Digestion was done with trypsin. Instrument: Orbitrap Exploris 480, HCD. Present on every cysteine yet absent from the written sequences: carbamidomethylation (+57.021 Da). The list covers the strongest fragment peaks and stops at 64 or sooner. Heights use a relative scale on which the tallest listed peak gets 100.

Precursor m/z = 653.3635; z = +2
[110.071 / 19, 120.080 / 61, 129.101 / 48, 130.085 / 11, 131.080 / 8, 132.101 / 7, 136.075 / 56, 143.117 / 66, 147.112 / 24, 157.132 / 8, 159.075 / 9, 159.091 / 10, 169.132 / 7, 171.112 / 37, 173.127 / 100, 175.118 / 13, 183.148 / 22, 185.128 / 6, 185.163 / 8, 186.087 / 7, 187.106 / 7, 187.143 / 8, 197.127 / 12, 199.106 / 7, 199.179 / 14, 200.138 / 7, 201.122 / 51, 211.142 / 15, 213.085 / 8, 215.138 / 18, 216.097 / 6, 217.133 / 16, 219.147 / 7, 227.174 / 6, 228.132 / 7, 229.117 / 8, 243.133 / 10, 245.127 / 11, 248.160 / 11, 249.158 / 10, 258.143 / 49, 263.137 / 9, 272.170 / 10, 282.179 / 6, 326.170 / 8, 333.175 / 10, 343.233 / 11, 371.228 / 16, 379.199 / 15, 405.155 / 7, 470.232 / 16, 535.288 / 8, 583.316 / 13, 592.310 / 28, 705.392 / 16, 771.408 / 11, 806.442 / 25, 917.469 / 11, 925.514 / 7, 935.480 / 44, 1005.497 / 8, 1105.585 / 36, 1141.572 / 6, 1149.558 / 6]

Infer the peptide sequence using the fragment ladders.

Precursor m/z 653.3635, charge 2+, neutral mass 1304.712 Da.

The y series goes from the C-terminus, and its starting value is water plus a proton (19.018):
y1 147.112: +128.094 = K
y2 248.160: +101.048 = T
y3 379.199: +131.039 = M
y ion 535.288: +156.089 = maybe R, or G + V; order not shown
y ion 592.310: +57.022 = G
y ion 705.392: +113.082 = L/I
y ion 806.442: +101.050 = T
y ion 935.480: +129.038 = E
y ion 1105.585: +170.105 = maybe A + V, or G + L/I; order not shown
MH+ - last y ion: 200.13 = maybe L/I + S, or T + V; order not shown

We read the b series from the N-terminus, starting from a proton (1.007):
b2 201.122: +200.115 = maybe L/I + S, or T + V; order not shown
b3 258.143: +57.021 = G
b4 371.228: +113.085 = L/I

So far the sequence reads [200.115]GLETLG[156.089]MTK, with masses in place of the unread parts. I and L are not distinguished.

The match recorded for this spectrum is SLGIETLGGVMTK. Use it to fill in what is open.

200.115 Da is SL, whose residues add up to 200.116.
156.089 Da is GV, whose residues add up to 156.090.
The peptide's calculated mass is 1304.701 Da.

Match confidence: good
Annotation:
147.112 → y1 +K
248.160 → y2 +T
379.199 → y3 +M
535.288 → y5 +GV
592.310 → y6 +G
705.392 → y7 +L
806.442 → y8 +T
935.480 → y9 +E
1105.585 → y11 +GI
201.122 → b2 +SL
258.143 → b3 +G
371.228 → b4 +I
129.101 → y1-H2O
130.085 → y1-NH3
917.469 → y9-H2O
173.127 → a2
343.233 → a4
143.117 → internal-LG-CO
171.112 → internal-LG
187.143 → internal-TL-CO
197.127 → internal-TL-H2O
215.138 → internal-TL
228.132 → internal-LGG
243.133 → internal-IE